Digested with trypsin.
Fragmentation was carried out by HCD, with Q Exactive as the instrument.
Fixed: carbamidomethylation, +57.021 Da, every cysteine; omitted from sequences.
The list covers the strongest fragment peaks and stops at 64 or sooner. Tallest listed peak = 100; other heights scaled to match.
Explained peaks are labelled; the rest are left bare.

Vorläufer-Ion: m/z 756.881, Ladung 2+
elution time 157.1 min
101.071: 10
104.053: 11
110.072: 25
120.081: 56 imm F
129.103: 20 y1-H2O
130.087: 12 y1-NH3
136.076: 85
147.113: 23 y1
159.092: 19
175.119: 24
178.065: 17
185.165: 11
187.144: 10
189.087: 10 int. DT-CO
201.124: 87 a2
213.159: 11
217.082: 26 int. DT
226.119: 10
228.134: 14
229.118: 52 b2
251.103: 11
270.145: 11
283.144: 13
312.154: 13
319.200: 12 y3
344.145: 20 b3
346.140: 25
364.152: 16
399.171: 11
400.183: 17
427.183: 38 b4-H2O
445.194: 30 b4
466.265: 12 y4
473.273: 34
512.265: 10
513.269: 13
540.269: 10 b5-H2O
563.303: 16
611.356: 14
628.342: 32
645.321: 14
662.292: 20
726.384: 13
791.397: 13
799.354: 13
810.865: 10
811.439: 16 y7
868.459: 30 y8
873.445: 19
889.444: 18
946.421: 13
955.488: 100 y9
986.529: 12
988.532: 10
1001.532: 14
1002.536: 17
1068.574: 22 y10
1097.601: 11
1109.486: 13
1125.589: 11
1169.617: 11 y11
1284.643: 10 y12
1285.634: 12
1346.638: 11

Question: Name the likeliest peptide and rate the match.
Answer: DLDTISGPFTFTAK 99%